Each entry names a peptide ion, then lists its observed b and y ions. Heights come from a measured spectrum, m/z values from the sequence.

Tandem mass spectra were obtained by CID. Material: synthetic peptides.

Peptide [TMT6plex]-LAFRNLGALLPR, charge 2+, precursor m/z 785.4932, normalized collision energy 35
272.172 (int. 110) y2
313.703 (int. 20) y6++
343.254 (int. 350) b1
385.256 (int. 50) y3
414.291 (int. 100) b2
472.798 (int. 30) b6++
498.340 (int. 40) y4
501.308 (int. 50) b7++
505.317 (int. 40) y9++
536.827 (int. 130) b8++
561.360 (int. 60) b3
569.377 (int. 50) y5
578.851 (int. 30) y10++
593.369 (int. 570) b9++
614.370 (int. 80) y11++
626.398 (int. 110) y6
649.911 (int. 1000) b10++
698.437 (int. 300) b11++
717.461 (int. 140) b4
739.482 (int. 180) y7
831.504 (int. 60) b5
853.525 (int. 240) y8
944.588 (int. 70) b6
1001.609 (int. 30) b7
1009.627 (int. 20) y9
1072.646 (int. 100) b8
1156.695 (int. 40) y10
1185.731 (int. 220) b9
1227.732 (int. 110) y11
1298.815 (int. 610) b10
1395.867 (int. 230) b11

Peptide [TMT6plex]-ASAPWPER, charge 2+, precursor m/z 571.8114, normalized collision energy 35
175.119 (int. 140) y1
301.207 (int. 160) b1
342.677 (int. 10) y5++
388.239 (int. 200) b2
401.214 (int. 130) y3
459.276 (int. 440) b3
556.329 (int. 140) b4
587.294 (int. 20) y4
684.346 (int. 380) y5
742.409 (int. 1000) b5
755.383 (int. 130) y6
839.461 (int. 10) b6
842.416 (int. 320) y7
968.504 (int. 560) b7

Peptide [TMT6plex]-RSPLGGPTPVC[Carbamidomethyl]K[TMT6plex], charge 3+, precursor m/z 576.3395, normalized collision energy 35
237.155 (int. 10) b2++
268.657 (int. 40) y2++
318.191 (int. 20) y3++
342.224 (int. 30) b4++
366.717 (int. 490) y4++
370.734 (int. 40) b5++
376.276 (int. 190) y1
386.271 (int. 30) b1
399.245 (int. 150) b6++
447.772 (int. 170) b7++
465.768 (int. 30) y6++
473.303 (int. 30) b2
494.278 (int. 30) y7++
498.295 (int. 1000) b8++
522.789 (int. 30) y8++
536.306 (int. 630) y2
546.822 (int. 90) b9++
596.356 (int. 260) b10++
627.858 (int. 50) y10++
635.375 (int. 130) y3
676.371 (int. 40) b11++
683.440 (int. 20) b4
732.428 (int. 840) y4
740.462 (int. 50) b5
797.483 (int. 110) b6
833.475 (int. 60) y5
930.528 (int. 20) y6
995.584 (int. 160) b8
1044.571 (int. 10) y8

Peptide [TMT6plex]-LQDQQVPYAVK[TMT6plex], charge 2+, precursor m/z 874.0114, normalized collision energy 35
343.254 (int. 80) b1
376.276 (int. 200) y1
471.313 (int. 80) b2
475.344 (int. 120) y2
546.381 (int. 100) y3
586.340 (int. 670) b3
709.445 (int. 30) y4
714.398 (int. 80) b4
806.497 (int. 1000) y5
842.457 (int. 370) b5
905.566 (int. 140) y6
941.525 (int. 720) b6
1033.624 (int. 50) y7
1038.578 (int. 10) b7
1161.683 (int. 380) y8
1201.641 (int. 80) b8
1272.679 (int. 90) b9
1276.710 (int. 70) y9
1371.747 (int. 190) b10
1404.768 (int. 80) y10